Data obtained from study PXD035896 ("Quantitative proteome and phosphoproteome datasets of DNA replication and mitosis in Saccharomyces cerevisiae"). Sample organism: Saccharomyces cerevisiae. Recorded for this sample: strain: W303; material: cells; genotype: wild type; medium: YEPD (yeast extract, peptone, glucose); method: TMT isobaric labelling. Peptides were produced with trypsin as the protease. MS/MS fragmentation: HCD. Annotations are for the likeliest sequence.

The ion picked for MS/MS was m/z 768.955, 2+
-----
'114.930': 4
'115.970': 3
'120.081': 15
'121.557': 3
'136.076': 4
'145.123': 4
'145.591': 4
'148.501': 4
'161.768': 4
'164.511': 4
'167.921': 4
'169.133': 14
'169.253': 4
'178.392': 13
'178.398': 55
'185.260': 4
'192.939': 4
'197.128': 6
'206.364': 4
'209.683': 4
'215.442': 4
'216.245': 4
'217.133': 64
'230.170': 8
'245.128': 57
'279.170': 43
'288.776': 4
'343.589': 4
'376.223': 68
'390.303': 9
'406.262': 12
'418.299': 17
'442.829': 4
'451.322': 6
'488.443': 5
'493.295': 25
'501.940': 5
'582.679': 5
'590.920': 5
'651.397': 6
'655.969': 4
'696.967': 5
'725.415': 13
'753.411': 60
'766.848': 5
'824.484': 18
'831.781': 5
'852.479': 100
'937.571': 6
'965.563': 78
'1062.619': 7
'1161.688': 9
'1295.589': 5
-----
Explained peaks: y2 +FL 279.17 | y3 +P 376.22 | b1 +(+304.21)-T 406.26 | b2 +S 493.30 | b4 +PY 753.41 | b5 +V 852.48 | b6 +L 965.56 | b7 +P 1062.62 | b8 +V 1161.69 | a4 725.42 | a5 824.48 | a6 937.57 | int(PV-CO) 169.13 | int(PV) 197.13 | int(PF-CO) 217.13 | int(PF) 245.13 | imm. F 120.08 | imm. Y 136.08
Peptide: (+304.21)-TSPYVLPVPFL
Match confidence: 0.99
PTMs: a TMTpro tag on the N-terminus
Calculated mass: 1535.8924 Da
Intensity explained: 72%
Cleavages seen: 8 of 10
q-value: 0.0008
Order not fixed by the main ion series: P3-Y4, F10-L11